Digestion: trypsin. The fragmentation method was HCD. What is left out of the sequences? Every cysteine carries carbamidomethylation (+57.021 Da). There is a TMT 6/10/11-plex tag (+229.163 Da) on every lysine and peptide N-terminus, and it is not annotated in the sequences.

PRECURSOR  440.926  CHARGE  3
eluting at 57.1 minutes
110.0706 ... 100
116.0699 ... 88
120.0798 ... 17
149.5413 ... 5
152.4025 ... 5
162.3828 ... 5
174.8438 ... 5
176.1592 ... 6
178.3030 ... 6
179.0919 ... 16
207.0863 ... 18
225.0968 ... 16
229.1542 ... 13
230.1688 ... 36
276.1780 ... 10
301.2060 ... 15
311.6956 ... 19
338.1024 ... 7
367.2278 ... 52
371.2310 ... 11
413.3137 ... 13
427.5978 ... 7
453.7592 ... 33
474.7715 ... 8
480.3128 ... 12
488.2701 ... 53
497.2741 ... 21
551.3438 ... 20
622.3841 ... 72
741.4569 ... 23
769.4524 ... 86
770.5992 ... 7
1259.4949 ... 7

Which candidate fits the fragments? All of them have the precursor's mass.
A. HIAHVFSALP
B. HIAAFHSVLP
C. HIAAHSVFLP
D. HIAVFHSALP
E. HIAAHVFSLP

Chosen: B (HIAAFHSVLP).

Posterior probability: 99%
What each peak is: 116.0699 [y1], 229.1542 [y2], 367.2278 [b1], 480.3128 [b2], 551.3438 [b3], 276.1780 [b3^2], 622.3841 [b4], 311.6956 [b4^2], 769.4524 [b5], 453.7592 [b6^2], 497.2741 [b7^2], 488.2701 [b7-H2O^2], 741.4569 [a5], 207.0863 [internal HS-H2O], 225.0968 [internal HS], 110.0706 [imm(H)], 120.0798 [imm(F)], 230.1688 [tag ion]